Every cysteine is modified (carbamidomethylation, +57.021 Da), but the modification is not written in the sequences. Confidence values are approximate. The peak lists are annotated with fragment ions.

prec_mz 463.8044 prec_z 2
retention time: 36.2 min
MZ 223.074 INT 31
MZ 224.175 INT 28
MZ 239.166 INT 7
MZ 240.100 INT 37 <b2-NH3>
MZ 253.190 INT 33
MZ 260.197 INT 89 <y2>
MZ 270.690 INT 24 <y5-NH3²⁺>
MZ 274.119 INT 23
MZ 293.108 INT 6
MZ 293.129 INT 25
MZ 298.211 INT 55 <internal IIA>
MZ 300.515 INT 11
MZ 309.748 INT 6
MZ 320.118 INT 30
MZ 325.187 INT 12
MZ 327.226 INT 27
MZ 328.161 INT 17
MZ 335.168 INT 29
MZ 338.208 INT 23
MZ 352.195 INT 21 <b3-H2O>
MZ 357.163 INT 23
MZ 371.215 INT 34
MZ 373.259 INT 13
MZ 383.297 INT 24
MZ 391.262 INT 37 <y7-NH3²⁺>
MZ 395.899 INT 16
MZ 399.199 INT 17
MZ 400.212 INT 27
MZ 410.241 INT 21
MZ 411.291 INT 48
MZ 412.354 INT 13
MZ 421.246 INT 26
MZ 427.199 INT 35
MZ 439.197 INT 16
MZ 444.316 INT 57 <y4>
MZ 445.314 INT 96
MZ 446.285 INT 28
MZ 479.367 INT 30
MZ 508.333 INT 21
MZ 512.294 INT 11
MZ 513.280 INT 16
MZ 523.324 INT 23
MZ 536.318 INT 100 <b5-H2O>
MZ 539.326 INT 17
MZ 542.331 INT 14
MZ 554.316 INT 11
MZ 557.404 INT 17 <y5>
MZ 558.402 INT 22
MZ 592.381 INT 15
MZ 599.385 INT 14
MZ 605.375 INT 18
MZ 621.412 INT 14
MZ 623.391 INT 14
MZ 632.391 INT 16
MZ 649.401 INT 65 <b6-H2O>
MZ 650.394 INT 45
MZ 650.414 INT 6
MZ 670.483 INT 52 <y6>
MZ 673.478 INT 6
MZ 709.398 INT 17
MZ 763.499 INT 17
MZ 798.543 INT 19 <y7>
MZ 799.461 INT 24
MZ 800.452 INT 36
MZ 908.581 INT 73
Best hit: QQIIALIK (prob. 99%)
Formula: C43H79N11O11; Precursor mass error: -1.9 ppm; Share of listed intensity explained: 32%; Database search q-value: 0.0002; Species: Caulobacter vibrioides; Precursor neutral mass: 925.594 Da; Residues whose order the peaks leave open: A5-L6, I7-K8

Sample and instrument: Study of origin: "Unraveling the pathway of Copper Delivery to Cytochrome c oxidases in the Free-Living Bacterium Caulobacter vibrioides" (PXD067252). This one is from Caulobacter vibrioides NA1000. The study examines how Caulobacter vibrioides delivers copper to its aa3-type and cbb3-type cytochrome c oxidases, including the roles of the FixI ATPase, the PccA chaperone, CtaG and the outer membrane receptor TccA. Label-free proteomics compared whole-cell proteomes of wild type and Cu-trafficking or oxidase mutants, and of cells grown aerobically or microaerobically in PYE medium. Sample details: strain: NA1000; material: whole cells. Proteolysis was carried out with trypsin. Acquisition instrument: timsTOF Pro.